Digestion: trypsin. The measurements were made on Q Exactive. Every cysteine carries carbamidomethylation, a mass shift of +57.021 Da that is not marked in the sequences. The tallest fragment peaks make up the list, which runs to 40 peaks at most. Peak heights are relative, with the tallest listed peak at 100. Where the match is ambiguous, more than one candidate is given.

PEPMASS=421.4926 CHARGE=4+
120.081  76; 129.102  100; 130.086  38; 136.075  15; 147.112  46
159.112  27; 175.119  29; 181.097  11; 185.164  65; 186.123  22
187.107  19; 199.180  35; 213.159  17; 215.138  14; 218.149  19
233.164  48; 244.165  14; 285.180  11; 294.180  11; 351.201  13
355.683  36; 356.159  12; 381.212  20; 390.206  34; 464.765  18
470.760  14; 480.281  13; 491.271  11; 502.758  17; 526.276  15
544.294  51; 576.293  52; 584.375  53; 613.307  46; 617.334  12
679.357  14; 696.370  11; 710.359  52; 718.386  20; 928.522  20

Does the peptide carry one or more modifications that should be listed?
No modifications to list.

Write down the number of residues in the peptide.
A total of 15 residues.

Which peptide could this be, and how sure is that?
VLLGKDEPLTHVYAK, probability 99%

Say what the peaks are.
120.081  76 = unassigned; 129.102  100 = y1-H2O; 130.086  38 = y1-NH3; 136.075  15 = imm Y; 147.112  46 = y1
159.112  27 = unassigned; 175.119  29 = unassigned; 181.097  11 = unassigned; 185.164  65 = a2; 186.123  22 = unassigned
187.107  19 = unassigned; 199.180  35 = unassigned; 213.159  17 = b2; 215.138  14 = unassigned; 218.149  19 = y2
233.164  48 = unassigned; 244.165  14 = unassigned; 285.180  11 = unassigned; 294.180  11 = unassigned; 351.201  13 = unassigned
355.683  36 = unassigned; 356.159  12 = unassigned; 381.212  20 = y3; 390.206  34 = unassigned; 464.765  18 = y8++
470.760  14 = unassigned; 480.281  13 = y4; 491.271  11 = unassigned; 502.758  17 = unassigned; 526.276  15 = unassigned
544.294  51 = unassigned; 576.293  52 = unassigned; 584.375  53 = unassigned; 613.307  46 = unassigned; 617.334  12 = y5
679.357  14 = y12++; 696.370  11 = unassigned; 710.359  52 = unassigned; 718.386  20 = y6; 928.522  20 = y8

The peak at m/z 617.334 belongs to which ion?
The ion at m/z 617.334 is y5, corresponding to the last 5 residues (HVYAK), charge 1+.

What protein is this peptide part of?
Proteasome (prosome, macropain) assembly chaperone 3 (PSMG3, A0A671TYJ9), residues 67 to 81.

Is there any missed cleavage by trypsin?
No cut occurred after K5, so the count is 1.